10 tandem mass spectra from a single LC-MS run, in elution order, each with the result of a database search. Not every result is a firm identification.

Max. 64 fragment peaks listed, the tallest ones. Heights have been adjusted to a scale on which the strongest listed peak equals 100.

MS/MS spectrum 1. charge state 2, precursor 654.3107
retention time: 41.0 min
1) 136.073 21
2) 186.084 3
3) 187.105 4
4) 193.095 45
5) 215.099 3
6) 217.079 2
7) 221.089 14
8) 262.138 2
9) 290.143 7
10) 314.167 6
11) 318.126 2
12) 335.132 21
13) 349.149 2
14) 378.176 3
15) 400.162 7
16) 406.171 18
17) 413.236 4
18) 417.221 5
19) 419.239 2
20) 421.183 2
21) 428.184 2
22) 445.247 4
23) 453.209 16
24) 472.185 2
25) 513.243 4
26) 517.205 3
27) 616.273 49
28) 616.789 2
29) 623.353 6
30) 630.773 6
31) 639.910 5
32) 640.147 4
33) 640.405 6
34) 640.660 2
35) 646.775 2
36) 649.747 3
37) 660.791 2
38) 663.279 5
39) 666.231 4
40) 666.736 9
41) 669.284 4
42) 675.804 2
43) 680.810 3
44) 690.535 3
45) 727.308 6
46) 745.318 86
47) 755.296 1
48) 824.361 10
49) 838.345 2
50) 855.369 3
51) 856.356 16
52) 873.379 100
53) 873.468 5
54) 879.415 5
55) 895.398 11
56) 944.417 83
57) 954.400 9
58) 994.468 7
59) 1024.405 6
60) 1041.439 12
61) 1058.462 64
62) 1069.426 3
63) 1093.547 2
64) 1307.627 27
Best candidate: DVVVAGGTESMSR
Assignment confidence: 0.90
Peak identities:
187.105 a2
215.099 b2
314.167 b3
413.236 b4
824.361 y8
895.398 y9
994.468 y10
1093.547 y11
1307.627 precursor

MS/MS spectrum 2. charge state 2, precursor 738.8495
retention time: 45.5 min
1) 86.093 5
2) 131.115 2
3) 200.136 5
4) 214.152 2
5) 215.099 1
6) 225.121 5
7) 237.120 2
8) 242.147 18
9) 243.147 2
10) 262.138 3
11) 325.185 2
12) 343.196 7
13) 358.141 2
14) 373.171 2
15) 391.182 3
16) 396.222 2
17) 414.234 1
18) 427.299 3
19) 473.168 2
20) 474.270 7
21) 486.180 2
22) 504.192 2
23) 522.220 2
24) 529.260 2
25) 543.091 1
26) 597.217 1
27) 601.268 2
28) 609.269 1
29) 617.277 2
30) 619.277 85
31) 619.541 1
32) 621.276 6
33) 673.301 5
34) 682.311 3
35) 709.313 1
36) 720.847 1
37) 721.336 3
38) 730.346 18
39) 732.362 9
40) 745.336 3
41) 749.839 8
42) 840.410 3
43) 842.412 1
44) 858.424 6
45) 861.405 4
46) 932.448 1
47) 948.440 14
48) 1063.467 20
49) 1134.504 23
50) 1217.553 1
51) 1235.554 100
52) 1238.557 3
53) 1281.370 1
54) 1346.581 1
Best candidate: LQTADSEIPMEDK
Assignment confidence: 0.99
Peak identities:
214.152 a2
225.121 b2-NH3
242.147 b2
262.138 y2
325.185 b3-H2O
343.196 b3
373.171 y3-H2O
391.182 y3
396.222 b4-H2O
414.234 b4
473.168 PMED internal
522.220 y4
529.260 b5
601.268 y5-H2O
609.269 y11-H2O++
619.277 y5
673.301 y12-H2O++
682.311 y12++
730.346 precursor-NH3++
732.362 y6
745.336 b7
840.410 b8-H2O
858.424 b8
861.405 y7
948.440 y8
1063.467 y9
1134.504 y10
1217.553 y11-H2O
1235.554 y11
1346.581 y12-NH3

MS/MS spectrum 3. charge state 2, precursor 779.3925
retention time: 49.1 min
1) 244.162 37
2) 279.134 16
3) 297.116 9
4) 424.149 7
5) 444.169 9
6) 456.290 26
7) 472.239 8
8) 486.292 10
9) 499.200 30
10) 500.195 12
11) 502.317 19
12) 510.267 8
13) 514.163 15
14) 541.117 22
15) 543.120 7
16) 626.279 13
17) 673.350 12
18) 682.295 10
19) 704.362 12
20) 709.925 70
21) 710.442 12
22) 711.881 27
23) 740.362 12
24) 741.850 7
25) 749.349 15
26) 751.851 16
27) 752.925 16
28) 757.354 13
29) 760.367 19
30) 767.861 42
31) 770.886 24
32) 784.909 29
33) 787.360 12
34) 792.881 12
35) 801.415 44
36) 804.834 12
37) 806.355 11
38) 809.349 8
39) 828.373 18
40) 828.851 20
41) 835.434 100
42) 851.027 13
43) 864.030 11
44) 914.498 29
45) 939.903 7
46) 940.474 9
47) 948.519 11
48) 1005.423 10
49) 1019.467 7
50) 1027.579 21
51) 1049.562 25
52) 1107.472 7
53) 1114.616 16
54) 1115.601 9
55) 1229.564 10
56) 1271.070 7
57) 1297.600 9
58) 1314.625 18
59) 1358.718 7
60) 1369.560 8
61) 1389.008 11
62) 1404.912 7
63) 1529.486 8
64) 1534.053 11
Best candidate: EANESLIQSNDIPK
Assignment confidence: 0.90
Peak identities:
244.162 y2
297.116 b3-H2O
444.169 b4
626.279 b6-H2O
673.350 y6
770.886 precursor-NH3++
801.415 y7
914.498 y8
1027.579 y9
1114.616 y10
1297.600 b12-NH3
1314.625 b12

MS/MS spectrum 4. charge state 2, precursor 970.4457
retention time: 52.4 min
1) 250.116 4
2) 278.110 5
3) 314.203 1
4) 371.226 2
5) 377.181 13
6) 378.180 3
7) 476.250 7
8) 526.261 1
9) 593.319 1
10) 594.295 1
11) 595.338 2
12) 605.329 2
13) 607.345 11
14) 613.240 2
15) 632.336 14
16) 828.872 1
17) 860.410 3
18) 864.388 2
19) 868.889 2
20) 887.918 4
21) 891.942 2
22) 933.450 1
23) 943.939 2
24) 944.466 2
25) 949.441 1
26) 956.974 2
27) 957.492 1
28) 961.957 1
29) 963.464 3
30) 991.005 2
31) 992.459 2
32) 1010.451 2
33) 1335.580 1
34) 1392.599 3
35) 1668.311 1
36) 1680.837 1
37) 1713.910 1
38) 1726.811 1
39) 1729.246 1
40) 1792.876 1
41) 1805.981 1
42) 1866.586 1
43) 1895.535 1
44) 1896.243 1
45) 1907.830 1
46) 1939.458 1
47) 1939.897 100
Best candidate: IVATYGPAC(cam)SEENIMER
Assignment confidence: 0.90
Peak identities:
605.329 b6
864.388 y15++
933.450 b9
1335.580 y11
1392.599 b13
1939.897 precursor

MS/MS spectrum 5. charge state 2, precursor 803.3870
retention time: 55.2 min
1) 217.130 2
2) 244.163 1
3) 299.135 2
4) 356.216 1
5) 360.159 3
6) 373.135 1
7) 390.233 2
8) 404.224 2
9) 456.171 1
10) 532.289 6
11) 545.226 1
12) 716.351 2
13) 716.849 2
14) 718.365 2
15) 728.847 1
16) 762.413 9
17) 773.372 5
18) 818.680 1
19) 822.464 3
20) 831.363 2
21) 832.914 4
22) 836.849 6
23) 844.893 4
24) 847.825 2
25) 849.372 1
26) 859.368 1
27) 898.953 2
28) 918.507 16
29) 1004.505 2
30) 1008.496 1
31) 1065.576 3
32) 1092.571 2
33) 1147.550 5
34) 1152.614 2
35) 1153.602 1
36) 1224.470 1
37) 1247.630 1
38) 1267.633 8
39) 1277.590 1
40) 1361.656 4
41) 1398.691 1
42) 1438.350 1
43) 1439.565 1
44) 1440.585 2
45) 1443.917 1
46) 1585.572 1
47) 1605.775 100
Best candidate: LMDVGEDDEVISVGK
Assignment confidence: 0.90
Peak identities:
360.159 b3
390.233 y4
1147.550 y11
1361.656 y13
1605.775 precursor

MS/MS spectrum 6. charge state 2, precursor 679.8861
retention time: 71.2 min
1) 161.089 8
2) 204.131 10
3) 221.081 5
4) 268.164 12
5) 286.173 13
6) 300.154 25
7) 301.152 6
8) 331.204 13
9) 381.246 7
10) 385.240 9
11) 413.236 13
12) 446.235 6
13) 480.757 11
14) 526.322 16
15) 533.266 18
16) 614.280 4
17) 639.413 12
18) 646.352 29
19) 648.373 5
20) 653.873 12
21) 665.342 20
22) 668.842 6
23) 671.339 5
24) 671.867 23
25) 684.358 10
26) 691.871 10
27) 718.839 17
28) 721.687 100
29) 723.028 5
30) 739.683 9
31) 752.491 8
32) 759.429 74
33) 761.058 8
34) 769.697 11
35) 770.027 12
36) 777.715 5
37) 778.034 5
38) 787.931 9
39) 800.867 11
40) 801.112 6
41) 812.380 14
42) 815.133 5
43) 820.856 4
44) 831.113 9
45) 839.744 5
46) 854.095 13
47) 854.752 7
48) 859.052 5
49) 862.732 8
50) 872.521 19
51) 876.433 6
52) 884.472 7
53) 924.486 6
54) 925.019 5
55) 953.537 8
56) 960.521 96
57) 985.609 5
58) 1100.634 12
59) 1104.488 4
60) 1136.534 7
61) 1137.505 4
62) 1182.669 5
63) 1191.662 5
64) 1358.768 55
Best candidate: ALTIPEIDFIAR
Assignment confidence: 0.60
Peak identities:
268.164 b3-H2O
286.173 b3
381.246 b4-H2O
480.757 y8++
960.521 y8
1358.768 precursor

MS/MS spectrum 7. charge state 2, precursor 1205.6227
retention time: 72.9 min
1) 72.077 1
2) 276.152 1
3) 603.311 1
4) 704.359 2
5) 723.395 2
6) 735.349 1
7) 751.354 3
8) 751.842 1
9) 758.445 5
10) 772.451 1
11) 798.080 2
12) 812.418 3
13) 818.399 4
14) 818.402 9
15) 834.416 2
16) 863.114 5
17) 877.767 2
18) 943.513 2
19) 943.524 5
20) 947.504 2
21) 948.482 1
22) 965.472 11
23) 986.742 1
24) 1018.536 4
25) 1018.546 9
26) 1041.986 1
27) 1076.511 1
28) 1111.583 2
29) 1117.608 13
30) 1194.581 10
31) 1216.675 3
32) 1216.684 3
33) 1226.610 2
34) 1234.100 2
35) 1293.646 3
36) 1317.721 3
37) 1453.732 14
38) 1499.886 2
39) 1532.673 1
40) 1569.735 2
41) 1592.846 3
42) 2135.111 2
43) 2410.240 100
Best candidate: KPTMNYVLAVVTQFNTNNVEK
Assignment confidence: 0.99
Peak identities:
276.152 y2
603.311 y5
704.359 y6
723.395 b13++
735.349 b6
818.402 y7
834.416 b7
947.504 b8
965.472 y8
1018.536 b9
1076.511 y9-NH3
1117.608 b10
1194.581 y10
1216.675 b11
1293.646 y11
1317.721 b12
1592.846 b14
2135.111 b19
2410.240 precursor

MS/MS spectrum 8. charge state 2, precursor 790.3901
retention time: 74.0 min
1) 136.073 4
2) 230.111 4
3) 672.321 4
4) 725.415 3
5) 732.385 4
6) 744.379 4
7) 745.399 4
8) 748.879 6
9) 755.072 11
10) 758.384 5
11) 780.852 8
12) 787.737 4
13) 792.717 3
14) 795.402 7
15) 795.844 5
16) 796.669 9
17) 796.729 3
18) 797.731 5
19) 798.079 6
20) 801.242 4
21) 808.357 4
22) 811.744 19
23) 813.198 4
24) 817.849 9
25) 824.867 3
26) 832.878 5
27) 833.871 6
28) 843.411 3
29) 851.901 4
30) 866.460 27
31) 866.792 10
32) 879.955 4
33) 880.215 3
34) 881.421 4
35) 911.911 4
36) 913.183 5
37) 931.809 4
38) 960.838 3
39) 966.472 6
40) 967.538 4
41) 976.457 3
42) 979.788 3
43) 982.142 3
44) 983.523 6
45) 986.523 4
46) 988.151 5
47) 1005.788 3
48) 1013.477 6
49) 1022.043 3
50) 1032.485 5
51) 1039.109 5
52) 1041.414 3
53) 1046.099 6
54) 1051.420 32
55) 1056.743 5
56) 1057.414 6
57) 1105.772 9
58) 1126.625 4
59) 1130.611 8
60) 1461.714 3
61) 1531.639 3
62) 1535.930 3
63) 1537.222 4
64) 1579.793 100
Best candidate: GTGSFYYLQQFLR
Assignment confidence: 0.60
Peak identities:
967.538 y7
1130.611 y8
1579.793 precursor

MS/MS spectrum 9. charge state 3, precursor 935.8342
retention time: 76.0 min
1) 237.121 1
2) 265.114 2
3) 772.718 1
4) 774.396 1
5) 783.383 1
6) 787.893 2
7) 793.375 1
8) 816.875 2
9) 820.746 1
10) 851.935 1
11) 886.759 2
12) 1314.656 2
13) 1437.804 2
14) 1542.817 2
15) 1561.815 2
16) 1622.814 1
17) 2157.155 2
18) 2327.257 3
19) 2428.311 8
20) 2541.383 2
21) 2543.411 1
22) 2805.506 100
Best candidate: TYITGLDILLKPYPVNEDGTINLDK
Assignment confidence: 0.90
Peak identities:
237.121 a2
265.114 b2
787.893 y14++
851.935 y15++
1314.656 y12
2157.155 y19
2327.257 y21
2428.311 y22
2541.383 y23
2805.506 precursor

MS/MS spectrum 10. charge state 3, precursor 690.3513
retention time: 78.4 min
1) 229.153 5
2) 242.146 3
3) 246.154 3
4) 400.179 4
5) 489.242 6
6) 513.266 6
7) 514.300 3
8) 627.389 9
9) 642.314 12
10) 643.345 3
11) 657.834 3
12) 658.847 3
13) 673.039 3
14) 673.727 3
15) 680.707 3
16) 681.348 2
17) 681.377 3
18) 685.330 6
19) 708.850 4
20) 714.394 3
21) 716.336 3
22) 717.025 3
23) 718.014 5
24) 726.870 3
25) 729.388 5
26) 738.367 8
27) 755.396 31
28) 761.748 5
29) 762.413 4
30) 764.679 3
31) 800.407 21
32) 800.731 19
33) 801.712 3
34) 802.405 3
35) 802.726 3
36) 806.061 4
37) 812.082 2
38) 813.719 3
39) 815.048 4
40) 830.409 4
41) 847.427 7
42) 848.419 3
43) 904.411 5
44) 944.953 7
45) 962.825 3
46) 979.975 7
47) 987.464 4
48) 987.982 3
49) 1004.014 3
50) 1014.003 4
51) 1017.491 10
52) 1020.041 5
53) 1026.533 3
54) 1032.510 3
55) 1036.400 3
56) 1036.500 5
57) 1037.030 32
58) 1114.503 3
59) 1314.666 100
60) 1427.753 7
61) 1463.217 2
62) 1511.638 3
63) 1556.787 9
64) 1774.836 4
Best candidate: GNIDIELPSILSTGFYDSK
Assignment confidence: 0.90
Peak identities:
400.179 b4
513.266 b5
642.314 b6
657.834 y12++
716.336 y6
738.367 b7-NH3
755.396 b7
904.411 y8
1017.491 y9
1314.666 y12
1427.753 y13
1556.787 y14

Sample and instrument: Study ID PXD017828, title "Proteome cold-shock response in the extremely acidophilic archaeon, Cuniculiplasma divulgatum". Derived from Cuniculiplasma divulgatum. The study asks how the acidophilic archaeon Cuniculiplasma divulgatum responds to a short cold shock. Triplicate exponential cultures grown at 37 °C were split; one half was placed at 0 °C for 3 h while the other half stayed at 37 °C, and intracellular proteomes were compared by label-free quantification. Sample details: strain: S5 (JCM 30642T); material: cells; medium: modified DSMZ medium 88. The digest was prepared with trypsin.